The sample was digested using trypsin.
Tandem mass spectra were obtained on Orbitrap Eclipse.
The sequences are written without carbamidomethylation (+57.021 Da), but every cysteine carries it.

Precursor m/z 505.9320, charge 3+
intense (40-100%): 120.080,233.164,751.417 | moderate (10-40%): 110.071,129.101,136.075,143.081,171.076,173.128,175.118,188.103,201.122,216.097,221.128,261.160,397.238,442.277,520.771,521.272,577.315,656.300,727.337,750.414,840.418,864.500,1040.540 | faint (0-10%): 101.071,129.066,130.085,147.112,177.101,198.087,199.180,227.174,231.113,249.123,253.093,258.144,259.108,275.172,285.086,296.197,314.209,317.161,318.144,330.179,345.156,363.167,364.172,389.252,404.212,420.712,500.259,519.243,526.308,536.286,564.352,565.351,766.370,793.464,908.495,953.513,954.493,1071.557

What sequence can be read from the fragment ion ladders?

The precursor's neutral mass is 1514.774 Da, given m/z 505.9320 and charge 3+.

y ions: C-terminus first, starting mass water plus a proton (19.018):
y1 147.112: +128.094 = K
y2 275.172: +128.060 = Q
y3 404.212: +129.040 = E
y4 519.243: +115.031 = D
y5 656.300: +137.057 = H
y6 727.337: +71.037 = A
y7 840.418: +113.081 = L/I
y8 953.513: +113.095 = L/I
y9 1040.540: +87.027 = S
From the last y ion up to MH+: 475.24 = a gap, left open

b series from the N-terminal end, starting value H+ (1.007):
b2 216.097: +215.090 = possibly N + T, or Q + S
b3 363.167: +147.070 = F

b 363.167 plus y 1040.540 differs from the neutral mass plus two protons by 113.08 = L/I

Sequence with mass gaps: [215.090]FLSLLAHDEQK. L is written for L/I.

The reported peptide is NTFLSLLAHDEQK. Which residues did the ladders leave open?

215.090: NT, 215.091 by calculation
Its calculated mass is 1514.773 Da, and the precursor gives 1514.774.

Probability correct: 0.99
Assignments:
101.071 imm Q
110.071 imm H
120.080 imm F
129.101 y1-H2O
130.085 y1-NH3
147.112 y1
188.103 a2
198.087 b2-H2O
216.097 b2
258.144 y2-NH3
275.172 y2
296.197 LSL-H2O internal
314.209 LSL internal
345.156 b3-H2O
363.167 b3
364.172 y6++
404.212 y3
420.712 y7++
500.259 precursor-NH3+++
519.243 y4
520.771 y9++
521.272 y9++ isotope
577.315 y10++
656.300 y5
727.337 y6
840.418 y7
953.513 y8
1040.540 y9